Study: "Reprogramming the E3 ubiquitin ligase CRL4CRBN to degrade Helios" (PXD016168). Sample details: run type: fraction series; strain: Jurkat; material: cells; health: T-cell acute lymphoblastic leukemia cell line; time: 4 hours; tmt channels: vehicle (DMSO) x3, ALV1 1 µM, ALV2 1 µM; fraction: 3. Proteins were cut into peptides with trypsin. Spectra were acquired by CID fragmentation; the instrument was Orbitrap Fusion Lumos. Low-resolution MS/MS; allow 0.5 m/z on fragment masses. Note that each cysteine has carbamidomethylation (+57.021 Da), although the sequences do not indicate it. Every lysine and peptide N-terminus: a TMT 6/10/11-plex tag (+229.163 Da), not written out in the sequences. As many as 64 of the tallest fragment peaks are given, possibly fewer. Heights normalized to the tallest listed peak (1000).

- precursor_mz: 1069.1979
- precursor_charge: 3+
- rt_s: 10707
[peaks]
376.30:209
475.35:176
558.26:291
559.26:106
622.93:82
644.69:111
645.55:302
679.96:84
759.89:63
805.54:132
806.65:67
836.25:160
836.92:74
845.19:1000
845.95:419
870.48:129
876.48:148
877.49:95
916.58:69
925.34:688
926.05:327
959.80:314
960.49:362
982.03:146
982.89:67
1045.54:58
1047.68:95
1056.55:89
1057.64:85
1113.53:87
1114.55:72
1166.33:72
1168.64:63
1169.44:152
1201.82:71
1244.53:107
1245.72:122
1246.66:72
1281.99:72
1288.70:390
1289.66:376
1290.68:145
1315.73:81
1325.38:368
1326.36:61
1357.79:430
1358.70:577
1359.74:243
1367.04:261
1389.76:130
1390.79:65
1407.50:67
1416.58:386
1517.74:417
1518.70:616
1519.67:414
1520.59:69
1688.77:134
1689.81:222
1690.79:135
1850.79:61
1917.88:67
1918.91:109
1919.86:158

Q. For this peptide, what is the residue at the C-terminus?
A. K, that is, lysine.

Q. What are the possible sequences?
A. SLQPSQWGMLCPSDTPEGEACGLVK (confidence 0.99)

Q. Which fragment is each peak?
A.
376.30 y1
475.35 y2
558.26 b3
559.26 b3 M+1
622.93 b9^2+
645.55 y4
805.54 y5
806.65 y5 M+1
845.19 y14^2+
870.48 b6
876.48 y6
877.49 y6 M+1
925.34 y15^2+
959.80 b15^2+
1045.54 y8-17
1056.55 b7
1113.53 b8
1114.55 b8 M+1
1168.64 y19^2+
1244.53 b9
1288.70 y10
1289.66 y10 M+1
1315.73 y22-18^2+
1357.79 b10
1389.76 y11
1390.79 y11 M+1
1517.74 b11
1688.77 y14
1917.88 b15

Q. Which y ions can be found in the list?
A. y1, y2, y4, y5, y6, y10, y11, y14, y15 and y19.

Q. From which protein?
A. DNA-directed RNA polymerase III subunit RPC2 (POLR3B, Q9NW08), residues 470 to 494.

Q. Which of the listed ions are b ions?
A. b3, b6, b7, b8, b9, b10, b11 and b15.